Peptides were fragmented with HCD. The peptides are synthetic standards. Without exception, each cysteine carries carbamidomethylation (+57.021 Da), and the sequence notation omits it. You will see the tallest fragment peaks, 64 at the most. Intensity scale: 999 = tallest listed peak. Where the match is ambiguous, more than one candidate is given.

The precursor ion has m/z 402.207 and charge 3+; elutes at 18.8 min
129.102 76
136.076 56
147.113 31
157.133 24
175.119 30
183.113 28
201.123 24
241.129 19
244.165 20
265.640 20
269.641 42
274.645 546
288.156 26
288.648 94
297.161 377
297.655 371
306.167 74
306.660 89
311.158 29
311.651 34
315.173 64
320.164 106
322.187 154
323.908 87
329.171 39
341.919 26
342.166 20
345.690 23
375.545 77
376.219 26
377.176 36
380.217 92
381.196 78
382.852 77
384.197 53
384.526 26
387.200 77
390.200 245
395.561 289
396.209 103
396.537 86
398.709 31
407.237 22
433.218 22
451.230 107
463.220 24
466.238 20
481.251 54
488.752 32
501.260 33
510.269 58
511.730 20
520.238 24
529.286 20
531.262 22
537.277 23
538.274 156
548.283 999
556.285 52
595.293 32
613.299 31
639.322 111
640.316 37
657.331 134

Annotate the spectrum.
175.119 y1; 201.123 a2; 241.129 b4-H2O²⁺; 265.640 y4-H2O²⁺; 269.641 b5-H2O²⁺; 274.645 y4²⁺; 320.164 b6-H2O²⁺; 322.187 y2; 329.171 b6²⁺; 433.218 y3-H2O; 451.230 y3; 481.251 b4-H2O; 488.752 y8²⁺; 529.286 y9-H2O²⁺; 531.262 y4-NH3; 538.274 b5-H2O; 548.283 y4; 556.285 b5; 639.322 b6-H2O; 657.331 b6

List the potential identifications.
EVRNGTPEFR - firm, 99%